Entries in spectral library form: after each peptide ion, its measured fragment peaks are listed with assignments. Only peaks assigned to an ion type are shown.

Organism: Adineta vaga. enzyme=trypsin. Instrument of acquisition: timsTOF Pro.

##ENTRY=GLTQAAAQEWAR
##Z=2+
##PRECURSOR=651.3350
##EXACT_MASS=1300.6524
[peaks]
301.149 0.11 = internal TQA;
382.207 0.11 = b4-H2O;
400.215 0.11 = b4;
432.238 0.06 = y3;
471.259 0.16 = b5;
506.757 0.04 = y9-H2O 2+;
524.285 0.06 = b6-H2O;
542.291 0.04 = b6;
543.269 0.04 = y4-H2O;
557.278 0.09 = y10-H2O 2+;
557.768 0.09 = y10-NH3 2+;
561.280 0.18 = y4;
566.282 0.07 = y10 2+;
642.329 0.04 = precursor-H2O 2+;
671.330 0.06 = y5-H2O;
689.336 0.39 = y5;
760.373 0.67 = y6;
831.408 1.00 = y7;
884.437 0.04 = y8-H2O;
902.450 0.82 = y8;
1013.481 0.06 = y9-NH3;
1030.507 0.24 = y9;
1131.566 0.06 = y10
Probability correct: 99%

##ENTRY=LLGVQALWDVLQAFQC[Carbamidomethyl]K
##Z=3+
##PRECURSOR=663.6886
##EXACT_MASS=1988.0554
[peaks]
285.158 0.25 = internal GVQ;
415.201 0.20 = internal LWD;
418.181 0.24 = y3-NH3;
435.199 0.32 = y3;
447.736 0.14 = y7 2+;
582.272 0.23 = y4;
582.360 0.93 = b6;
653.311 0.91 = y5;
764.345 0.71 = y6-NH3;
781.367 1.00 = y6;
894.451 0.49 = y7;
993.517 0.15 = y8;
996.554 0.47 = b9;
1095.617 0.37 = b10;
1108.547 0.15 = y9
Probability correct: 99%

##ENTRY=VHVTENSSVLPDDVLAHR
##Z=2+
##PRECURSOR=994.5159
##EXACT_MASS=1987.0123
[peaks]
237.138 0.25 = b2;
336.204 0.38 = b3;
383.217 0.20 = y3;
496.300 0.27 = y4;
566.294 0.27 = b5;
573.304 1.00 = b11-H2O 2+;
595.371 0.30 = y5;
710.393 0.29 = y6;
767.373 0.26 = b7;
836.391 0.18 = b8-H2O;
876.448 0.28 = y16 2+;
922.468 0.93 = y8;
923.477 1.00 = y8 isotope;
935.457 0.34 = b9-H2O;
953.471 0.73 = b9;
985.995 0.98 = precursor-NH3 2+;
1035.557 0.78 = y9;
1066.556 0.42 = b10
Probability correct: 98%

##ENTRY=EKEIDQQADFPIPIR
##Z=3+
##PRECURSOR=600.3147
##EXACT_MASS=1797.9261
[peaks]
385.256 0.50 = y3;
482.263 0.30 = b4-H2O;
498.340 0.09 = y4;
595.392 1.00 = y5;
597.290 0.10 = b5-H2O;
615.294 0.14 = b5;
642.297 0.07 = b11-H2O 2+;
726.334 0.07 = b6-NH3;
742.460 0.31 = y6;
840.455 0.07 = y7-NH3;
857.485 0.15 = y7;
928.516 0.14 = y8;
1040.466 0.07 = b9-NH3;
1057.482 0.19 = b9
Probability correct: 99%